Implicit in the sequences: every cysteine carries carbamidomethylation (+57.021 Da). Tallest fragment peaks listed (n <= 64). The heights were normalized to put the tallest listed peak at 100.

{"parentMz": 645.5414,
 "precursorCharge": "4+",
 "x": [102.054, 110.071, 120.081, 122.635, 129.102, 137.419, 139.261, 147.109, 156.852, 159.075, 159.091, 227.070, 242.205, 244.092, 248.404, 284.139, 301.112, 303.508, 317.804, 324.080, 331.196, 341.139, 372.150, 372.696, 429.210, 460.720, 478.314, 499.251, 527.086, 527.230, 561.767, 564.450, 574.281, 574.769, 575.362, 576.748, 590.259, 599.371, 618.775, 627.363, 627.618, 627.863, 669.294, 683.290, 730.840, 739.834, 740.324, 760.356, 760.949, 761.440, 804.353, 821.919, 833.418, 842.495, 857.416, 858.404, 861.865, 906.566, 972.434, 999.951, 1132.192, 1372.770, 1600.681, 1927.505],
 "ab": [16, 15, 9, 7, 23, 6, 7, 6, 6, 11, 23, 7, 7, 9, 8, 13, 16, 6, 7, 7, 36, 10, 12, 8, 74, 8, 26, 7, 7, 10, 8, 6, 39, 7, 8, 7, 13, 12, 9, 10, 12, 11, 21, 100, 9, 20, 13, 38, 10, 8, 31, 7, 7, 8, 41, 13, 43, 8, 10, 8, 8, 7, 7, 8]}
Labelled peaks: 331.196 y3, 574.281 y5, 760.356 y6, 857.416 y7, 429.210 y7^2+, 972.434 y8, 301.112 b3, 372.150 b4, 590.259 b11^2+, 618.775 b12^2+, 683.290 b13^2+, 739.834 b14^2+, 804.353 b15^2+, 861.865 b16^2+, 669.294 b18^3+, 129.102 y1-18, 159.075 a2, 244.092 int(NE), 284.139 int(PW), 102.054 imm. E, 110.071 imm. H, 120.081 imm. F, 159.091 imm. W
Call: DANAFHISHEGGELEDPWNEPSK
Confidence: very high, 99%
Molecular formula: C112H159N31O40
Calculated mass: 2578.1361 Da
Bond coverage: 11 of 22
Neutral mass: 2578.136 Da

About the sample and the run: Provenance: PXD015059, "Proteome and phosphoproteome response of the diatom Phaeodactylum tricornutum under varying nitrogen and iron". Conditions of this sample: organism: Phaeodactylum tricornutum; material: cells. The proteins had been digested by trypsin. The measurements were made on LTQ Orbitrap Velos.